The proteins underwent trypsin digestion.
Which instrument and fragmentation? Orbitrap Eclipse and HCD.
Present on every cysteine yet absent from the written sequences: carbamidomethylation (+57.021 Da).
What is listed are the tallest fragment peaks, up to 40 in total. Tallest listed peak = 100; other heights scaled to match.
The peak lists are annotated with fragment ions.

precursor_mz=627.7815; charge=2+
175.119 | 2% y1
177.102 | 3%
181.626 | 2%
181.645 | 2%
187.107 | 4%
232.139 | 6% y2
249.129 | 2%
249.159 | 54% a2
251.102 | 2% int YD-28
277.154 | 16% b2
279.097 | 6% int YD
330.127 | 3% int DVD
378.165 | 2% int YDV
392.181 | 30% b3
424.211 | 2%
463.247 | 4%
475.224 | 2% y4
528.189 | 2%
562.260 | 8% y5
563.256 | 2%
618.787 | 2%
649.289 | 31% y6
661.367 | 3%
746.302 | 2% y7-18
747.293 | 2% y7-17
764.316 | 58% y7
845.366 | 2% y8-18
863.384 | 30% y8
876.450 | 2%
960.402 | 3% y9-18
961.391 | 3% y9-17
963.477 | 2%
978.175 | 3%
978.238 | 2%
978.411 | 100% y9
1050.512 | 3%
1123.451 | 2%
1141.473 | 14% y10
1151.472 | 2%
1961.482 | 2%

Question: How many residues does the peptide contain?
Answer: It has 11 residues.

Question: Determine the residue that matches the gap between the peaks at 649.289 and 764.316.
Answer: The gap equals 115.027 and corresponds to aspartate (D), which has a residue mass of 115.027.

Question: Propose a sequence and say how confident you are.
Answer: LYDVDSSNEGR, probability 99%

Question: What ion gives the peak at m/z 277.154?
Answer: The signal at m/z 277.154 is annotated b2: the first 2 residues (LY), charge 1+.